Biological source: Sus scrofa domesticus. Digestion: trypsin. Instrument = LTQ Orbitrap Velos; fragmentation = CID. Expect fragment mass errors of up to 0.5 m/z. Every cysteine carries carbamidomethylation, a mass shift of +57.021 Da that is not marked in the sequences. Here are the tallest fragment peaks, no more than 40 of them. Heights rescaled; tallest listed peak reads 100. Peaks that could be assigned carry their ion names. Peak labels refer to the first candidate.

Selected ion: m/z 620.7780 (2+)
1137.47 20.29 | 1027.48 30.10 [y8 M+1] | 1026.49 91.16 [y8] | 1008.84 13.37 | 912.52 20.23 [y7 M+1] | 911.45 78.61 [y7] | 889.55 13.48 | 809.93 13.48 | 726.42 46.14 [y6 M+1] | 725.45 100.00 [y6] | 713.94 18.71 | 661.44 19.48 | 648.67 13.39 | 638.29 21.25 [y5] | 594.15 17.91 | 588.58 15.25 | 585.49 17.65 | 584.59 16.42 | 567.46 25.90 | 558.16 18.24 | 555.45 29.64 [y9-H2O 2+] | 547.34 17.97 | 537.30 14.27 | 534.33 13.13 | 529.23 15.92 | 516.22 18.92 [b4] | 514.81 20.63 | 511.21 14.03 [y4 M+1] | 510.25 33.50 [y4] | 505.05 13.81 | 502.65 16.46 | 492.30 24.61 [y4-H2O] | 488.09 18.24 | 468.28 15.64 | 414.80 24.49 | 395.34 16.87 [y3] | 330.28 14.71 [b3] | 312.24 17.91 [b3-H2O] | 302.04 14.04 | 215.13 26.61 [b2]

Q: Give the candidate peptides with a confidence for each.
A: {"LTDWSQDTM[Oxidation]K": "confident, 99%"}

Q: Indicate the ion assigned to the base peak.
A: The ion y6 accounts for m/z 725.45: the last 6 residues (SQDTMK), charge 1+.

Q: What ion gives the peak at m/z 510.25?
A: Peak at m/z 510.25, assigned y4: the last 4 residues (DTMK), charge 1+.

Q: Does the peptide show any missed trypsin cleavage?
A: It has none.

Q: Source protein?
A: Izumo sperm-egg fusion protein 4 (A0A4X1VNQ0), residues 176 to 185 (not unique: other genes encoding it, 9).